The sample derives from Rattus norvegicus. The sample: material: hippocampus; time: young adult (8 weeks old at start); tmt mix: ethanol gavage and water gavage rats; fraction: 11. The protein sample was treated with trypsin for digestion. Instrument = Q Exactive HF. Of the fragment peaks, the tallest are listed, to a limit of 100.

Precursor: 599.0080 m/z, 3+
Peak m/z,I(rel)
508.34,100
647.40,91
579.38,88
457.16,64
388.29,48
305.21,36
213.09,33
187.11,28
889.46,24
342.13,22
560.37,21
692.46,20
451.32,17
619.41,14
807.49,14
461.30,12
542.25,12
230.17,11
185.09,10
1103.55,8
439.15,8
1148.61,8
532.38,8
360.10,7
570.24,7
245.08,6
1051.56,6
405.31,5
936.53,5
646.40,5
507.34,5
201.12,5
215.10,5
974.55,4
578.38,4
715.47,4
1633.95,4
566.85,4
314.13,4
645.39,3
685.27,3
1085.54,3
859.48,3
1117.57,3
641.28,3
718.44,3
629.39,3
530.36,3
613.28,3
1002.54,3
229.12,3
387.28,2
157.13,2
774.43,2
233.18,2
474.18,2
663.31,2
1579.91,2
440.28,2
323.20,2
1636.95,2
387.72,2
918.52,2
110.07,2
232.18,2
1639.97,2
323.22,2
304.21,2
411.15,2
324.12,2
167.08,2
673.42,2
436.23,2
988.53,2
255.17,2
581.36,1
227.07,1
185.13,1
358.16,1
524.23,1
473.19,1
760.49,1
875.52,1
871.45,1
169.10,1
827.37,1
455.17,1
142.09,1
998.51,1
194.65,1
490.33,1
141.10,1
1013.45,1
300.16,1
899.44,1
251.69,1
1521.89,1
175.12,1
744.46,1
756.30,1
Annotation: y1 at 451.32; y2 at 508.34; y3 at 579.38; y4 at 692.46; y5 at 807.49; y6 at 936.53; y7 at 1051.56; y8 at 1148.61; b2 at 215.10; b3 at 647.40; b4 at 744.46; b5 at 859.48; b6 at 988.53; b7 at 1103.55; y2-H2O at 490.33; y6-H2O at 918.52; b3-H2O at 629.39; b7-H2O at 1085.54; a2 at 187.11; a3 at 619.41; internal-LA-CO at 157.13; internal-PD-CO at 185.09; internal-LA at 185.13; internal-DL-CO at 201.12; internal-PD at 213.09; internal-DE-H2O at 227.07; internal-DL at 229.12; internal-DE at 245.08; internal-DLA at 300.16; internal-PDE-H2O at 324.12; internal-PDE at 342.13; internal-EDL at 358.16; internal-DED at 360.10; internal-PDED at 457.16; internal-DEDL at 473.19; internal-K(tmtpro)P at 530.36; internal-VK(tmtpro) at 532.38; internal-PDEDL at 570.24; internal-PDEDLA at 641.28; internal-K(tmtpro)PD at 645.39; internal-K(tmtpro)PDE at 774.43; intact tag at 305.21
Matches:
1. DVK(tmtpro)PDEDLAGK(tmtpro)	firm, 99%
Formula: C66[13C]14H133N15[15N]4O26
Precursor error: +0.1 ppm
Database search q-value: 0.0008
Residues the ladder does not order: D1-V2